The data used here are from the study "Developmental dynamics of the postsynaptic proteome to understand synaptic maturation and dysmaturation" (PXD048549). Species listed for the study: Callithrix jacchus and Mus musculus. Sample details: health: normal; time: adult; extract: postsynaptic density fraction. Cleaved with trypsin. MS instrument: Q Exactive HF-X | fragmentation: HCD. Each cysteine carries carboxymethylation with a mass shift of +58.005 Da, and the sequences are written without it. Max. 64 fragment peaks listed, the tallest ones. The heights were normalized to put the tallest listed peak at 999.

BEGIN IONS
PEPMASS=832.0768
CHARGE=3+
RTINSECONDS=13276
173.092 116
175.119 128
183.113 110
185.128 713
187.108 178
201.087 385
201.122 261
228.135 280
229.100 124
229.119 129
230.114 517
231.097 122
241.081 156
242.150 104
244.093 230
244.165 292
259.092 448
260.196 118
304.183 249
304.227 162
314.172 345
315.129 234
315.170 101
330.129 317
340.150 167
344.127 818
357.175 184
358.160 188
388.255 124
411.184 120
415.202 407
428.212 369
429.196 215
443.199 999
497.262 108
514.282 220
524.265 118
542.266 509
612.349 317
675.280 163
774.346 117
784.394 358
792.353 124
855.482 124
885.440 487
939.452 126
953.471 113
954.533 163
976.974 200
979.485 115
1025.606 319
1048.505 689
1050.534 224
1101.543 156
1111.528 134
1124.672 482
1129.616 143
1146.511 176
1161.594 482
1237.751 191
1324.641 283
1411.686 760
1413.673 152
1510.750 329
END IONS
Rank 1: LAEEVPMDVVSYLYTGDSHQLK
Posterior probability: 99%
Also possible: none in contention
Mods: none
Formula: C111H172N26O37S
Matched intensity: 44%
Backbone bonds with an ion: 13 of 21
From protein: G protein-coupled receptor 158 (GPR158, F7HR18)
Protein positions: 74-95
Protein's organism: Callithrix jacchus
Order taken from the database: L1-A2, E4-V5, P6-V9, G16-D17, S18-H19, L21-K22
Annotation: 185.13 b2, 260.20 y2, 314.17 b3, 330.13 internal AEE, 340.15 internal EEV-H2O, 344.13 internal PMD, 358.16 internal EEV, 388.26 y3, 429.20 internal AEEV, 524.27 b5-H2O, 542.27 internal PMDVV, 612.35 y5, 784.39 y7, 885.44 y8, 976.97 y17²⁺, 1048.51 y9, 1161.59 y10, 1324.64 y11, 1411.69 y12, 1510.75 y13
Probably mixed in: INEAIVAVQAIIADPK (2+, m/z 832.98): 228.14 b2, 244.17 y2, 357.18 b3, 428.21 b4, 1124.67 y11, 1237.75 y12